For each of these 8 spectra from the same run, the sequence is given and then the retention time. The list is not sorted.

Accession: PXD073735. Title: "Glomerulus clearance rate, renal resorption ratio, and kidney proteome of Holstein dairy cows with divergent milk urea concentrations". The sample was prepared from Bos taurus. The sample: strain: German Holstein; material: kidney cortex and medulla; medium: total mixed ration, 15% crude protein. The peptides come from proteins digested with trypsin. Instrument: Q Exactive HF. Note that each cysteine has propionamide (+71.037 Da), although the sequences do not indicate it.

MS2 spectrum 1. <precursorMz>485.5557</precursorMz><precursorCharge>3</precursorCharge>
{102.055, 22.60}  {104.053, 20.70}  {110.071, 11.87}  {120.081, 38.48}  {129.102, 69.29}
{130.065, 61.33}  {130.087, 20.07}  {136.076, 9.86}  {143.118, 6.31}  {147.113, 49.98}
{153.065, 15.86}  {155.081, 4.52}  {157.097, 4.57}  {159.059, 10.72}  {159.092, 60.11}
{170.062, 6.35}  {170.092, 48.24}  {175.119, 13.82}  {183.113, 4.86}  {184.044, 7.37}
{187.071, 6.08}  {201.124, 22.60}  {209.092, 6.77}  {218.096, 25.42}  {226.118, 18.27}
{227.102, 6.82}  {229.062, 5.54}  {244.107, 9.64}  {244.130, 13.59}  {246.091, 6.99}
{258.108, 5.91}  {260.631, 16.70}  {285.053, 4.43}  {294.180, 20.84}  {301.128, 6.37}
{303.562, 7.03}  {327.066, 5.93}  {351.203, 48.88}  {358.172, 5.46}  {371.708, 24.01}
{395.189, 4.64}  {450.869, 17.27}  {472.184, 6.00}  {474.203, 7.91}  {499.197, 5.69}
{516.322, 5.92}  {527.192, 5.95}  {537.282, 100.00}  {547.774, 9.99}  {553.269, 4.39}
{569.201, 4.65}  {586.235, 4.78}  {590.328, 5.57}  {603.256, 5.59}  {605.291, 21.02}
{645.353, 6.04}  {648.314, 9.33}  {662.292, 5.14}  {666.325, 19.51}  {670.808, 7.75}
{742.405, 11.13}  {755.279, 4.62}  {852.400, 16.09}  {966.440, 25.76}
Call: NMDKNWEWGFK [firm, 99%]
Matched peaks: y1 (147.113); y2 (294.180); y3 (351.203); y4 (537.282); y5 (666.325); y6 (852.400); y7 (966.440); y8^2+ (547.774); y9^2+ (605.291); y10^2+ (670.808); b2 (246.091); b5 (603.256); y1-H2O (129.102); y1-NH3 (130.087); y4-NH3^2+ (260.631); y5-H2O (648.314); y10-NH3^2+ (662.292); b2-NH3 (229.062); b4-NH3 (472.184); a2 (218.096); WG internal (244.107); DK internal (244.130); NW internal (301.128); DKN internal (358.172); immonium E (102.055); immonium M (104.053); immonium F (120.081); immonium W (159.092)
Eluted at 54.7 min

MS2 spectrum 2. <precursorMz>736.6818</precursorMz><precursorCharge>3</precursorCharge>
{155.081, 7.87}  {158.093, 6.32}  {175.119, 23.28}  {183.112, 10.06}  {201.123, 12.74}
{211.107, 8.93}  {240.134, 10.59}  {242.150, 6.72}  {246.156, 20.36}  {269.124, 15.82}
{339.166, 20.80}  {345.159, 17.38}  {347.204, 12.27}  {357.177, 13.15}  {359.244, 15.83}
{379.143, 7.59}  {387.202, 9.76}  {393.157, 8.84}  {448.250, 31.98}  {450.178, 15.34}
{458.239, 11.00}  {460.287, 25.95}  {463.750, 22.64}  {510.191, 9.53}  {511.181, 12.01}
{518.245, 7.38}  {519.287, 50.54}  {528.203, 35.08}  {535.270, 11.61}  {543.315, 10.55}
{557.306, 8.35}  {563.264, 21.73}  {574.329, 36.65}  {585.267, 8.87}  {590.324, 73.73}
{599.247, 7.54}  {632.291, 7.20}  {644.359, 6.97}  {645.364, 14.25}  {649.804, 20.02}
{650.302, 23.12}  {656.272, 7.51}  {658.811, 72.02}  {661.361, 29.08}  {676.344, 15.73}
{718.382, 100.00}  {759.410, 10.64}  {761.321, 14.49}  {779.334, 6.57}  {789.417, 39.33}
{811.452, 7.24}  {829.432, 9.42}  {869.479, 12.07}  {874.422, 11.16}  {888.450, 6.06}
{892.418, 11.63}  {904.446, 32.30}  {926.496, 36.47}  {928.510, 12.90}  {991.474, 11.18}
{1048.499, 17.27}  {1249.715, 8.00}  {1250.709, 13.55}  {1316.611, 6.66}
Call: IGCFALSEPGNGSDAGAAATTAR [firm, 99%]
Matched peaks: y1 (175.119); y2 (246.156); y3 (347.204); y4 (448.250); y5 (519.287); y6 (590.324); y7 (661.361); y8 (718.382); y9 (789.417); y10 (904.446); y11 (991.474); y12 (1048.499); y15 (1316.611); y15^2+ (658.811); b3 (345.159); b5 (563.264); b6 (676.344); b8 (892.418); y1-NH3 (158.093); y15-H2O^2+ (649.804); y15-NH3^2+ (650.302); a5 (535.270); PG internal (155.081); LS-H2O internal (183.112); LS internal (201.123); PGN internal (269.124); GCF internal (379.143); CFA internal (393.157); GCFA internal (450.178); PGNGSD internal (528.203)
Likely co-fragmented peptide: EVQITEEKPLLPGQTPEVAK, 3+, precursor 736.07. Ions: b3 (357.177); y5 (543.315); y6 (644.359); y9 (926.496); y12 (1249.715)
Eluted at 52.8 min

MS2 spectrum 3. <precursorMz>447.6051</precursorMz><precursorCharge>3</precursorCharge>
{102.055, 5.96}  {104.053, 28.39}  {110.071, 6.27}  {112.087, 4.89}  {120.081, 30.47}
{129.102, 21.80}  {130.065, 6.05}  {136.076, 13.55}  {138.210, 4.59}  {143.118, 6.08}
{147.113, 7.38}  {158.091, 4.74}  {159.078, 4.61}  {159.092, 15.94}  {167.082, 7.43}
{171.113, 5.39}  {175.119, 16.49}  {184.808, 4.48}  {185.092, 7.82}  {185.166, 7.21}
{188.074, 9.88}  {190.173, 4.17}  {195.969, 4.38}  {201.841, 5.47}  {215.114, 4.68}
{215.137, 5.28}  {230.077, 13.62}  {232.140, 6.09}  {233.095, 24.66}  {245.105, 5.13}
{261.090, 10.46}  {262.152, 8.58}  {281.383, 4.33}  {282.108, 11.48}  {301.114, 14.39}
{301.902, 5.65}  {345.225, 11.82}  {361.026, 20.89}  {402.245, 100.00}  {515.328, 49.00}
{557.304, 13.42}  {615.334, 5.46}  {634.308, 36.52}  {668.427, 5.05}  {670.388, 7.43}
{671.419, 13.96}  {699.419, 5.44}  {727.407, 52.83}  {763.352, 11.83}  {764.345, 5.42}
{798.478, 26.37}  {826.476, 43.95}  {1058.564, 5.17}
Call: IRGETLGVIGLGR [firm, 99%]
Matched peaks: y1 (175.119); y2 (232.140); y3 (345.225); y4 (402.245); y5 (515.328); y7 (671.419); b5 (557.304); b6 (670.388); b7 (727.407); b8 (826.476); y1-NH3 (158.091); y2-NH3 (215.114); a8 (798.478); LG-CO internal (143.118); LG internal (171.113); TL internal (215.137); immonium E (102.055); immonium R-NH3 (112.087)
Eluted at 50.7 min

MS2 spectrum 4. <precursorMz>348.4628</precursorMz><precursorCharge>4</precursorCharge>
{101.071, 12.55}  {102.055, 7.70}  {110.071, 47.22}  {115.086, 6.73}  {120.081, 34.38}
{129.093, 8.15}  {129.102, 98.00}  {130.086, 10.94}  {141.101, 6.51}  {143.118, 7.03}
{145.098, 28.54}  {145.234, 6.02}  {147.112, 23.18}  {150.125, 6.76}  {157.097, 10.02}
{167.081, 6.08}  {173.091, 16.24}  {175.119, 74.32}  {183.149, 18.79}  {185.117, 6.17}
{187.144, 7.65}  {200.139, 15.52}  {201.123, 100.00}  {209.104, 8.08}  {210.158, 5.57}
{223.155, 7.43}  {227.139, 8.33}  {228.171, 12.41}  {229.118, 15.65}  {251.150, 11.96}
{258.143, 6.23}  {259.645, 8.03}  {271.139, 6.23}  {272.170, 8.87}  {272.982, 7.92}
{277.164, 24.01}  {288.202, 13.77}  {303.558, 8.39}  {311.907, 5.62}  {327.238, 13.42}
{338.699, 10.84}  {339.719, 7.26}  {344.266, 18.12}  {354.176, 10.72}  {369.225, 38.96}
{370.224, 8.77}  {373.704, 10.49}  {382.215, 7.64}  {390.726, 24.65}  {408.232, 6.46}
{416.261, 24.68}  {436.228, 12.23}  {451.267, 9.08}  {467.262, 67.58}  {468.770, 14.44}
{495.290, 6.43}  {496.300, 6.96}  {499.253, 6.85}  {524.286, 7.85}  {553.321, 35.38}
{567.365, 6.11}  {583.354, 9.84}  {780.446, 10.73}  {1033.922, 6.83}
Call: KVVQGVNLHQIR [firm, 99%]
Matched peaks: y1 (175.119); y2 (288.202); y3 (416.261); y4 (553.321); y4^2+ (277.164); y6 (780.446); y6^2+ (390.726); y8^2+ (468.770); b2 (228.171); b3 (327.238); y6-NH3^2+ (382.215); y9-NH3^2+ (524.286); b2-H2O (210.158); b5-NH3 (495.290); GVN internal (271.139); immonium Q (101.071); immonium H (110.071)
Eluted at 30.9 min

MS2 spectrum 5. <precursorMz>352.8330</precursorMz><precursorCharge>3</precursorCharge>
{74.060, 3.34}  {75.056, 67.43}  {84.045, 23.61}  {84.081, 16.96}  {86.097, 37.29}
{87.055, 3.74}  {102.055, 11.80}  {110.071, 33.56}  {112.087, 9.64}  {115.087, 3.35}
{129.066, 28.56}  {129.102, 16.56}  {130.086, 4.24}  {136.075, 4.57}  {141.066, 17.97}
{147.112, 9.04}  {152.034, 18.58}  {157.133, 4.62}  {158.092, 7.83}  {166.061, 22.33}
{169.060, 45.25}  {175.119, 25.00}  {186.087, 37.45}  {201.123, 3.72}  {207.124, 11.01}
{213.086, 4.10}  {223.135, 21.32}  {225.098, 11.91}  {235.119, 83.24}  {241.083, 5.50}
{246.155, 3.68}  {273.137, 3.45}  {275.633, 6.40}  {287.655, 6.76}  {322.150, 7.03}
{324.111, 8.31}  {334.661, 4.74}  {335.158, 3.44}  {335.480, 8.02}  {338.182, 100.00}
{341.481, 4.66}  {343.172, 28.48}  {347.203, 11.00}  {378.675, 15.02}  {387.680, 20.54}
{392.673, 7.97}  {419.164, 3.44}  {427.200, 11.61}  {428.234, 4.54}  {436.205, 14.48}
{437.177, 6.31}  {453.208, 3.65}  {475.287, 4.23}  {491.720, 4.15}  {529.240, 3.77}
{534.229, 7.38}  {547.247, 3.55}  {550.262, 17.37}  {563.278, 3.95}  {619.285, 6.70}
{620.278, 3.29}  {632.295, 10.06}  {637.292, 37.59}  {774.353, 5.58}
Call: GQPHSPDYR [firm, 99%]
Matched peaks: y1 (175.119); y2 (338.182); y3 (453.208); y4 (550.262); y4^2+ (275.633); y5 (637.292); y6 (774.353); y6^2+ (387.680); y7^2+ (436.205); b2 (186.087); y5-H2O (619.285); y6-H2O^2+ (378.675); y7-H2O^2+ (427.200); y8-NH3^2+ (491.720); b2-NH3 (169.060); a2 (158.092); PH-CO internal (207.124); PD internal (213.086); HS internal (225.098); PH internal (235.119); PHS internal (322.150); HSPD internal (437.177); PHSPD internal (534.229); immonium Q-NH3 (84.045); immonium H (110.071); immonium R-NH3 (112.087); immonium Y (136.075)
Eluted at 10.3 min

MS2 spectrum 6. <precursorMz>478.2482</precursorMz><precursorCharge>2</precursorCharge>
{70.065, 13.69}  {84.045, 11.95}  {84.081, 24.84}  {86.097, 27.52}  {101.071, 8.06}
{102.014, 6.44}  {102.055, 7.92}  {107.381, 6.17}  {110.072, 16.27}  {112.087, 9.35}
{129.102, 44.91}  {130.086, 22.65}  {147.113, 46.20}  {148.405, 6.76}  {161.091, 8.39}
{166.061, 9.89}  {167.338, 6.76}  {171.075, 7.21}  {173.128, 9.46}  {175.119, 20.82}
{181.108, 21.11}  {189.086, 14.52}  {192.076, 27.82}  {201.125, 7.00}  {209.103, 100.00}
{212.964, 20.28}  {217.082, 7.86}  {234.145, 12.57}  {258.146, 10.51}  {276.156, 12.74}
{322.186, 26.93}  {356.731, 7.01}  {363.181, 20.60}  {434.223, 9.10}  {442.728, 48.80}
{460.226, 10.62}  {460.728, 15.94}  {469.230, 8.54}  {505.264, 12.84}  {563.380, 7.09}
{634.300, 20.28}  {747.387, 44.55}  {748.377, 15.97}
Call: AHLEASAEK [firm, 99%]
Matched peaks: y1 (147.113); y2 (276.156); y4 (434.223); y5 (505.264); y6 (634.300); y7 (747.387); y8^2+ (442.728); b2 (209.103); b3 (322.186); y1-H2O (129.102); y1-NH3 (130.086); y2-H2O (258.146); a2 (181.108); immonium E-H2O (84.045); immonium K-NH3 (84.081); immonium L/I (86.097); immonium E (102.055); immonium H (110.072)
Eluted at 9.6 min

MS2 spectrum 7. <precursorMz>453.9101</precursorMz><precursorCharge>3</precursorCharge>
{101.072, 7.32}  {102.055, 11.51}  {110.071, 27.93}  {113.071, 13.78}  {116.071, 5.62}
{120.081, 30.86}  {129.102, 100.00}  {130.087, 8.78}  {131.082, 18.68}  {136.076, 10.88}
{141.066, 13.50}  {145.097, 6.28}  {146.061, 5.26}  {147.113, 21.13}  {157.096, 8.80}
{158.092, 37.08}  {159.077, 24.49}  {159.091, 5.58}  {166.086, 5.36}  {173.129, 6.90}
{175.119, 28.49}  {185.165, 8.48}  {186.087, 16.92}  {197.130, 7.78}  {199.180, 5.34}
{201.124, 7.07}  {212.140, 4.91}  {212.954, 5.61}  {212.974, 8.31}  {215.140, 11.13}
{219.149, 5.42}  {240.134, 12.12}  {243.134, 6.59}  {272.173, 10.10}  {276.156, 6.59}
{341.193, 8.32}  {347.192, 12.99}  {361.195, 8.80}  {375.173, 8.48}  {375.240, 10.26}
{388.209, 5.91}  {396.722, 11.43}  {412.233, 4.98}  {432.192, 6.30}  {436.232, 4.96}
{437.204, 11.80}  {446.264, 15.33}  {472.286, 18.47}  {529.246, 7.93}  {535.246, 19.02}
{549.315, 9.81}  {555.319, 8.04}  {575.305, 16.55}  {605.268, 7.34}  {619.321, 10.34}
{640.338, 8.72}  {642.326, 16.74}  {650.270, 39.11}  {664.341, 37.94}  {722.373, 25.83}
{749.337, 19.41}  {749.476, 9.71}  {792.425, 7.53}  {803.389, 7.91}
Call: KCEPIVM[+15.9949]TVPR [firm, 99%]
Matched peaks: y1 (175.119); y2 (272.173); y4 (472.286); y5 (619.321); b3 (432.192); b4 (529.246); b5 (642.326); y1-NH3 (158.092); immonium E (102.055)
Eluted at 28.9 min

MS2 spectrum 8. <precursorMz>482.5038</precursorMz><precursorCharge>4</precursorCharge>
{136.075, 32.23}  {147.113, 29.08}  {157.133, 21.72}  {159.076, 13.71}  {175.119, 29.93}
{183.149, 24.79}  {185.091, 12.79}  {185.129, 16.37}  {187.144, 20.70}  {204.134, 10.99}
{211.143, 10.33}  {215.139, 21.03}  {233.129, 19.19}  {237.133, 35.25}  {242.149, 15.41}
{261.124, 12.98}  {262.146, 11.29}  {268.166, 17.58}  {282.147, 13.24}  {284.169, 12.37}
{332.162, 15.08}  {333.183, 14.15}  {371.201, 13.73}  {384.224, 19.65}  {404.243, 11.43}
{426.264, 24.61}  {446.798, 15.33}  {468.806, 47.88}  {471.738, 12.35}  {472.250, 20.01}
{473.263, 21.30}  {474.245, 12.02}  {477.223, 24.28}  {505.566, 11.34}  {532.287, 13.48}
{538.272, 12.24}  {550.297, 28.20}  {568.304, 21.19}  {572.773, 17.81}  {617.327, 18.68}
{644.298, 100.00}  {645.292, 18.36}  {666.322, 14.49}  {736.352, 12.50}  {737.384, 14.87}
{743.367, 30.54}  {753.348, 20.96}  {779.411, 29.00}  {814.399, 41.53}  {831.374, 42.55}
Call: GTKPPSPYATLAVGDTSHK [firm, 99%]
Matched peaks: y1 (147.113); y2 (284.169); y3 (371.201); y4 (472.250); y6 (644.298); y7 (743.367); y8 (814.399); y11^2+ (550.297); b2 (159.076); b4 (384.224); b6 (568.304); b7^2+ (333.183); PYA internal (332.162); PYATLA internal (617.327); immonium Y (136.075)
Eluted at 37.6 min